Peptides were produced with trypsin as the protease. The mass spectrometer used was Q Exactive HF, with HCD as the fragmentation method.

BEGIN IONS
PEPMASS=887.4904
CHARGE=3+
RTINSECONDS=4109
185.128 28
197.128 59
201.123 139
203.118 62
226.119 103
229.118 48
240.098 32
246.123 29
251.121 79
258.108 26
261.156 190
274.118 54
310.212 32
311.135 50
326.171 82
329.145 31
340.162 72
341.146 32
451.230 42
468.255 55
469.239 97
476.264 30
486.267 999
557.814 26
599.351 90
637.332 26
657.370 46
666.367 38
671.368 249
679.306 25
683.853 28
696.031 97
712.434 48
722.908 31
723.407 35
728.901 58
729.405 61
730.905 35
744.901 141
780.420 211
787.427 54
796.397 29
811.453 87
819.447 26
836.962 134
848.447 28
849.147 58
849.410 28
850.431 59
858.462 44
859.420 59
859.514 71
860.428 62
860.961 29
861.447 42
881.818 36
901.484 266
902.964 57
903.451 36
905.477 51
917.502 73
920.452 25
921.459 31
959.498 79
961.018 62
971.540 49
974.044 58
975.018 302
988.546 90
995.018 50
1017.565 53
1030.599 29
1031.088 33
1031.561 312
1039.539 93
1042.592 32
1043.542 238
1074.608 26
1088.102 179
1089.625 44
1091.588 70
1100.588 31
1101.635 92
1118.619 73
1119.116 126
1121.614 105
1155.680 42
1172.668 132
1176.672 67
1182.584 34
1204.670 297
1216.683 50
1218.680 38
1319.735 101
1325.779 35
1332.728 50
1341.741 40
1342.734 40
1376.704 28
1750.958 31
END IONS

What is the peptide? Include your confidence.
DLPVPGRDLAGIHFALEFLIPQNK
Confidence: 99%

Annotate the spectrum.
  185.128 LA internal
  197.128 PV internal
  201.123 a2
  226.119 PQ internal
  229.118 b2
  261.156 y2
  310.212 LPV internal
  326.171 b3
  340.162 PQN internal
  468.255 y4-H2O
  469.239 y4-NH3
  486.267 y4
  599.351 y5
  671.368 b13++
  712.434 y6
  728.901 y12++
  729.405 y12++ isotope
  744.901 b14++
  780.420 b15++
  811.453 y22+++
  836.962 b16++
  849.147 y23+++
  881.818 prec-NH3+++
  901.484 b17++
  975.018 b18++
  988.546 y8
  1031.561 b19++
  1088.102 b20++
  1091.588 b11
  1101.635 y9
  1118.619 y20++
  1119.116 y20++ isotope
  1172.668 y10
  1176.672 a12
  1204.670 b12
  1216.683 y22++
  1319.735 y11